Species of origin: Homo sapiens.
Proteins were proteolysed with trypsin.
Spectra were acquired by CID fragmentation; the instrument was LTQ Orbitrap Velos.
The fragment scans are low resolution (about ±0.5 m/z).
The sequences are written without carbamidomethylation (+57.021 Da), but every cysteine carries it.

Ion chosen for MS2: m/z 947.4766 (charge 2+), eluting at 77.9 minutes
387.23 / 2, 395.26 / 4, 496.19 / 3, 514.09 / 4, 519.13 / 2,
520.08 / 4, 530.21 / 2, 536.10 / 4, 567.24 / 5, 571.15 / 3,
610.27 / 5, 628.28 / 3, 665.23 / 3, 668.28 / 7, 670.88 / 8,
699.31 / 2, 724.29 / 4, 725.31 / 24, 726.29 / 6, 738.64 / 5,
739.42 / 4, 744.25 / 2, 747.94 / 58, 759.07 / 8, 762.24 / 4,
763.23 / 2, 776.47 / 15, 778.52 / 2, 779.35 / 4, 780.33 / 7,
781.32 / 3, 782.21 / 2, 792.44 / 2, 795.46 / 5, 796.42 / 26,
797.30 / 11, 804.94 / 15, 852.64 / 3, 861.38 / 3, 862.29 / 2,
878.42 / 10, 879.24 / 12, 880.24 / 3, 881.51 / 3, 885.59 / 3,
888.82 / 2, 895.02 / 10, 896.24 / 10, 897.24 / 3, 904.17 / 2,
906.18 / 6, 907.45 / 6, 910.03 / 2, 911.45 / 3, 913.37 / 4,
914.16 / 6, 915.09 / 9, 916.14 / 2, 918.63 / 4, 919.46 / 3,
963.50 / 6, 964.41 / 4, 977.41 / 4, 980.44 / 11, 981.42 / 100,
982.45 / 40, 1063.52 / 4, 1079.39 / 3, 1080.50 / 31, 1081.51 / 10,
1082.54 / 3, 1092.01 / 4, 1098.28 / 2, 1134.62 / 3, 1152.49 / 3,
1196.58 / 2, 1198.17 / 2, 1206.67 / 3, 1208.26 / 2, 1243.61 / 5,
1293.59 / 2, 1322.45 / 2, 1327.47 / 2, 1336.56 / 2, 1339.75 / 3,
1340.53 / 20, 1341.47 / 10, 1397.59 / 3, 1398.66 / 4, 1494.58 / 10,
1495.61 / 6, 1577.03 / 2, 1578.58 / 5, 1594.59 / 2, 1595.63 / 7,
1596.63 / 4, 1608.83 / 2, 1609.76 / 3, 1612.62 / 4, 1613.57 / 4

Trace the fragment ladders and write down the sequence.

For precursor m/z 947.4766 and charge 2+: neutral mass 1892.939 Da.

Starting from water plus a proton (19.018), the y series reads from the C-terminus:
y(n) 395.26: +376.24 = an unassigned stretch
y(n) 496.19: +100.93 = T
y(n) 567.24: +71.05 = A
y(n) 668.28: +101.04 = T
y(n) 725.31: +57.03 = G
y(n) 796.42: +71.11 = A
y(n) 981.42: +185.00 = possibly A + N, or G + K/Q (order not shown)
y(n) 1080.50: +99.08 = V
y(n) 1243.61: +163.11 = Y
y(n) 1340.53: +96.92 = P
y(n) 1397.59: +57.06 = G
y(n) 1494.58: +96.99 = P
y(n) 1608.83: +114.25 = possibly N, or G + G
Gap between the last y ion and the whole peptide (MH+): 285.12 = possibly E + R, or V + W (order not shown)

b ions read from the N-terminal end; the starting point is a proton (1.007):
b(n) 913.37: +912.36 = an unassigned stretch
b(n) 1327.47: +414.10 = an unassigned stretch
b(n) 1398.66: +71.19 = A
b(n) 1612.62: +213.96 = possibly D + V, or L/I + T (order not shown)
The last b ion falls 263.32 short of MH+ minus water, which corresponds to an unassigned stretch

Given the precursor mass, the b ion at 1612.62 and the y ion at 395.26 break bonds that are 112.93 apart: L/I

Combined: [gap 285.12][gap 114.25]PGPYV[gap 185.00]AGTATL[gap 263.32]. These steps give only the mass of each gap. Any L could be I.

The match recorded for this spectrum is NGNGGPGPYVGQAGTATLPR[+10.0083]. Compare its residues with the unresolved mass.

NGN weighs 285.107, for the gap of 285.12.
GG weighs 114.043, for the gap of 114.25.
GQ weighs 185.080, for the gap of 185.00.
PR[+10.0083] weighs 263.162, for the gap of 263.32.
Whole peptide: calculated 1892.937 Da, measured 1892.939.

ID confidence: 99%
Marked peaks:
| m/z | ion |
|---|---|
| 395.26 | y3 |
| 496.19 | y4 |
| 536.10 | b7-H2O |
| 567.24 | y5 |
| 668.28 | y6 |
| 670.88 | y13^2 |
| 699.31 | y14^2 |
| 725.31 | y7 |
| 726.29 | y7 13C |
| 747.94 | y15^2 |
| 776.47 | y16^2 |
| 779.35 | y8-NH3 |
| 796.42 | y8 |
| 804.94 | y17^2 |
| 896.24 | b10-NH3 |
| 897.24 | b10-NH3 13C |
| 907.45 | y9-NH3 |
| 913.37 | b10 |
| 963.50 | y10-H2O |
| 981.42 | y10 |
| 982.45 | y10 13C |
| 1063.52 | y11-NH3 |
| 1080.50 | y11 |
| 1081.51 | y11 13C |
| 1152.49 | b13-NH3 |
| 1243.61 | y12 |
| 1327.47 | b15 |
| 1340.53 | y13 |
| 1341.47 | y13 13C |
| 1397.59 | y14 |
| 1398.66 | b16 |
| 1494.58 | y15 |
| 1495.61 | y15 13C |
| 1594.59 | b18-H2O |
| 1595.63 | b18-NH3 |
| 1596.63 | b18-NH3 13C |
| 1608.83 | y17 |
| 1609.76 | y17 13C |
| 1612.62 | b18 |
| 1613.57 | b18 13C |